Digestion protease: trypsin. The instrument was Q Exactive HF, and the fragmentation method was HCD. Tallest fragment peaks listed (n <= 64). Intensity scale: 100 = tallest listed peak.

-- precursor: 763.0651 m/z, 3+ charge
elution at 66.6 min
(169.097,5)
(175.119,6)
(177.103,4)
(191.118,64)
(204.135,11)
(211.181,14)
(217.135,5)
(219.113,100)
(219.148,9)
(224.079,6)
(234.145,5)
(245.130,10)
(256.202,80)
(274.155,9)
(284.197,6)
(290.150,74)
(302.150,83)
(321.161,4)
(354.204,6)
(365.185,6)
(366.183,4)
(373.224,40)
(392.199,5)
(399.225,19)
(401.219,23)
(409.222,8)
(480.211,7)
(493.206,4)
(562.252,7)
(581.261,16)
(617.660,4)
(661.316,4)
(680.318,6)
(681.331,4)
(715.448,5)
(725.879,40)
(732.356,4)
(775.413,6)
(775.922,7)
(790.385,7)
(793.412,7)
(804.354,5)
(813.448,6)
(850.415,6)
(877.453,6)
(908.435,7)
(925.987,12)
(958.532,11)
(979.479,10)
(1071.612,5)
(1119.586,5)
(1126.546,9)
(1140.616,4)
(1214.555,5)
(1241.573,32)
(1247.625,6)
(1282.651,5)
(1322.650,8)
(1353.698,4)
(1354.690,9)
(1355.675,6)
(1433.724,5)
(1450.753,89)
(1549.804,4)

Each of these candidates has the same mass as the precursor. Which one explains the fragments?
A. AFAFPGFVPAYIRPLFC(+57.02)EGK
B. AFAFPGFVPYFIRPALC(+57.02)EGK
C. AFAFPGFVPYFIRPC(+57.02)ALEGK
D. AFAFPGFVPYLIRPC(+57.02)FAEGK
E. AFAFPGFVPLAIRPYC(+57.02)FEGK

AFAFPGFVPAYIRPLFC(+57.02)EGK, labeled A. A count of matched b and y ions gives 14 for A, 11 for B, 10 for C, 10 for D and 10 for E.

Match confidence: confident, 99%
Marked peaks:
169.097,PA internal
191.118,a2
204.135,y2
217.135,FP-CO internal
219.113,b2
245.130,FP internal
290.150,b3
302.150,FPG internal
366.183,FAF internal
401.219,PGFV internal
493.206,y4
725.879,y12^2
775.413,y13^2
850.415,y7
877.453,y15^2
925.987,y16^2
1119.586,y9
1282.651,y10
1353.698,y11
1433.724,y12-NH3
1450.753,y12
1549.804,y13